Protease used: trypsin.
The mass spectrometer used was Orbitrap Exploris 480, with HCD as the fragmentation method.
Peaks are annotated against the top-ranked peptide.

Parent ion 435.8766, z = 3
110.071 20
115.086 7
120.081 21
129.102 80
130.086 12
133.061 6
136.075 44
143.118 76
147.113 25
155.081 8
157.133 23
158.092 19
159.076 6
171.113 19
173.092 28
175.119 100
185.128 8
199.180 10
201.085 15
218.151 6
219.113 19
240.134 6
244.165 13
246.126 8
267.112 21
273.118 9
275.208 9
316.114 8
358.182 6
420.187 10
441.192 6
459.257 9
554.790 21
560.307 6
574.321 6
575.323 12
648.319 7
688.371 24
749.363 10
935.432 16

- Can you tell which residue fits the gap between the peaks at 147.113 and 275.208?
  Gap: 128.095 | Match: lysine (K) | Residue mass: 128.095

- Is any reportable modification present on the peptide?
  No, none.

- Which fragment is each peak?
  y1-H2O: 129.102
a2: 143.118
y1: 147.113
b2: 171.113
y8: 935.432
y1-NH3: 130.086
y6: 749.363
y2: 275.208
AED internal: 316.114
y5: 648.319

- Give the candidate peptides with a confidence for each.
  {"GLAEDATDEEKK": 0.99}